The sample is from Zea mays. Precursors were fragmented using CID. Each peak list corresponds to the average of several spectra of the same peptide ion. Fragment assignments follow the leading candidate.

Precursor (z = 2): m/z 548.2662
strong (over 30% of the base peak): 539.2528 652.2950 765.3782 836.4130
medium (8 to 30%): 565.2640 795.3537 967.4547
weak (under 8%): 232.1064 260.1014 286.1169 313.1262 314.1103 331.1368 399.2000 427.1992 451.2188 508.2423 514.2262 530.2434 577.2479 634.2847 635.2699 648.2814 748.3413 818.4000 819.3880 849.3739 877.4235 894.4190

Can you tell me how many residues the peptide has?
It has 10 residues.

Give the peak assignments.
{"451.2188": "y3", "508.2423": "y4", "565.2640": "y5", "652.2950": "y6", "765.3782": "y7", "836.4130": "y8", "967.4547": "y9", "260.1014": "b2", "331.1368": "b3", "634.2847": "y6-H2O", "635.2699": "y6-NH3", "748.3413": "y7-NH3", "818.4000": "y8-H2O", "819.3880": "y8-NH3", "313.1262": "b3-H2O", "314.1103": "b3-NH3", "427.1992": "b4-NH3", "514.2262": "b5-NH3", "232.1064": "a2", "539.2528": "parent-H2O++"}

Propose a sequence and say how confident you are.
#1 QMAISGGFER (0.99)

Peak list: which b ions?
b2 and b3.

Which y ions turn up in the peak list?
y3, y4, y5, y6, y7, y8 and y9.

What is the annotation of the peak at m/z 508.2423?
The ion y4 gives the peak at m/z 508.2423; it corresponds to the last 4 residues (GFER), charge 1+.